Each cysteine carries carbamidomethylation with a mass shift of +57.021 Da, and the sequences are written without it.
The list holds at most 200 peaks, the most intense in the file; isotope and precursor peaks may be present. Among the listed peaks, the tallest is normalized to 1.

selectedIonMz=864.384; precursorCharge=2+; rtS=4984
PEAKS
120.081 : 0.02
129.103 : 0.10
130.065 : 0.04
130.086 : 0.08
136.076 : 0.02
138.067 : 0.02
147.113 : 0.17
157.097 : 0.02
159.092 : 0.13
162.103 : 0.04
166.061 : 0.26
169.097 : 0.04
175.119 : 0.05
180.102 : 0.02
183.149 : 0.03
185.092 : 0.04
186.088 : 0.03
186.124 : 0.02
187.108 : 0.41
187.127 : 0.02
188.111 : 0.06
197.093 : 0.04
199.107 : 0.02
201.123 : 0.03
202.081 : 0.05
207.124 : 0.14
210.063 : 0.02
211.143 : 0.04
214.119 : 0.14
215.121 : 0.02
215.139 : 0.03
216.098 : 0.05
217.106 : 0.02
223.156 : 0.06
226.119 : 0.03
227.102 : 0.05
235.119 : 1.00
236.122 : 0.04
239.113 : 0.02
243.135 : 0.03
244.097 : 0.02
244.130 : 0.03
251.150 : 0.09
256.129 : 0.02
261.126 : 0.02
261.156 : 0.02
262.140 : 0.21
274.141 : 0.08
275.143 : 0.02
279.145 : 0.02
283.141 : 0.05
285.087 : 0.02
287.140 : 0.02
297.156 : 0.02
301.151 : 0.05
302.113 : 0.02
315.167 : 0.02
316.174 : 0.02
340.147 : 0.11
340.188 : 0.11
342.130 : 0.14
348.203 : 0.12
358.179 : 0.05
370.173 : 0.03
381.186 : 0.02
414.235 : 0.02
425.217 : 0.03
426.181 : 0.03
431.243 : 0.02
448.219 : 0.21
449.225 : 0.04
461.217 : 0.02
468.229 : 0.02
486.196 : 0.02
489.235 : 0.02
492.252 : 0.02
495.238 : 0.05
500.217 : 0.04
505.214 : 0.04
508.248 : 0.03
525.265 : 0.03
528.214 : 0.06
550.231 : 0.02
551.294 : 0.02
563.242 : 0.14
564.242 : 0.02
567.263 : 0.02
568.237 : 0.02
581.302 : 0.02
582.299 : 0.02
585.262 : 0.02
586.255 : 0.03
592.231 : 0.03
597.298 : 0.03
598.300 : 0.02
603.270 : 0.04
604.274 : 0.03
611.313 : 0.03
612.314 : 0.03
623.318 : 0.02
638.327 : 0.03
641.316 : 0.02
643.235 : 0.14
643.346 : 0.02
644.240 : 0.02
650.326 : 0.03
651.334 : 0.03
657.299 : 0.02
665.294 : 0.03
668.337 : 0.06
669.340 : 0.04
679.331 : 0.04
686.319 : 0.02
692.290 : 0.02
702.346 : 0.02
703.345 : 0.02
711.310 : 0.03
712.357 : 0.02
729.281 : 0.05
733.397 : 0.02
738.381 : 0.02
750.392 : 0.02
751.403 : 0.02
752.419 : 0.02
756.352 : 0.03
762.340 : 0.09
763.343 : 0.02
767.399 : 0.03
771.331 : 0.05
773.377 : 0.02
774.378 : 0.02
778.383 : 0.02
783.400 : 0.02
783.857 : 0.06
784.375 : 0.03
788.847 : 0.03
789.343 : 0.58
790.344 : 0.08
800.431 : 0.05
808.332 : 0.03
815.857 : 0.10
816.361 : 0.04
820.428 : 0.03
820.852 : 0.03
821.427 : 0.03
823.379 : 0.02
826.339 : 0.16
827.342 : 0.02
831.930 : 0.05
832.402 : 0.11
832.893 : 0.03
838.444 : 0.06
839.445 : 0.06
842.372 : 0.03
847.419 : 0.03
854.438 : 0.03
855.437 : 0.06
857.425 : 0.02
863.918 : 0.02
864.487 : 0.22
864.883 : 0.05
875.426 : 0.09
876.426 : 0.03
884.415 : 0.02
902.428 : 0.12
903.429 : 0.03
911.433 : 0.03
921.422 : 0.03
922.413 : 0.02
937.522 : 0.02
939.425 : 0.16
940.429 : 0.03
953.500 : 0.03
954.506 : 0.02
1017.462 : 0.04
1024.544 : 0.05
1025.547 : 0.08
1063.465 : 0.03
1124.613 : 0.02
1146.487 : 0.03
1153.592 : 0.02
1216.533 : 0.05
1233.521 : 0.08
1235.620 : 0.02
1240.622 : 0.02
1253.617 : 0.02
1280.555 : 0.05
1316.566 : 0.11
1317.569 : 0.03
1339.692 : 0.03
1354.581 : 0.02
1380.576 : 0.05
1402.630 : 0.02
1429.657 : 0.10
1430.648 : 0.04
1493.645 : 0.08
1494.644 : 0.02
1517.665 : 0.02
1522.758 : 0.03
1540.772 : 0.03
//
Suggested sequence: PHLM[Oxidation]SEDIPEDWDK - confident, 99%
Modifications: oxidation on M4
Calculated monoisotopic mass: 1726.7509 Da
Share of listed intensity explained: 53%
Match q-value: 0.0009
Taxon: Caenorhabditis elegans
Ions assigned:
y1-H2O	129.103
y1-NH3	130.086
y1	147.113
imm W	159.092
int(IP-CO)	183.149
int(PE-CO)	199.107
a2	207.124
int(IP)	211.143
b2-H2O	217.106
int(HL-CO)	223.156
int(PE)	227.102
b2	235.119
b2 M+1	236.122
y2-H2O	244.130
int(HL)	251.150
int(LM[Oxidation])	261.126
y2	262.140
int(DW)	302.113
int(IPE)	340.188
int(PED)	342.130
b3	348.203
b4-CH4SO	431.243
y3	448.219
y3 M+1	449.225
b4	495.238
y4	563.242
y4 M+1	564.242
int(PEDWD)	643.235
int(PEDWD) M+1	644.240
y5	692.290
b6	711.310
b7-CH4SO	762.340
b7-CH4SO M+1	763.343
y6-H2O	771.331
y13-CH4SO++	783.857
y6	789.343
y6 M+1	790.344
b7-H2O	808.332
y13++	815.857
y13++ M+1	816.361
b7	826.339
b7 M+1	827.342
b8-CH4SO	875.426
b8-CH4SO M+1	876.426
y7-H2O	884.415
y7	902.428
y7 M+1	903.429
a8	911.433
b8-H2O	921.422
b8	939.425
b8 M+1	940.429
y8	1017.462
y9	1146.487
y10	1233.521
b11	1280.555
y11-CH4SO	1316.566
y11-CH4SO M+1	1317.569
y11	1380.576
b12-CH4SO	1402.630
y12-CH4SO	1429.657
y12-CH4SO M+1	1430.648
y12	1493.645
y12 M+1	1494.644

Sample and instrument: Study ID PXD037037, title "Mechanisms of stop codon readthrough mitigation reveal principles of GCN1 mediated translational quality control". The study's record names Caenorhabditis elegans and Homo sapiens. The digest was prepared with trypsin. Spectra from Q Exactive HF, fragmentation method HCD.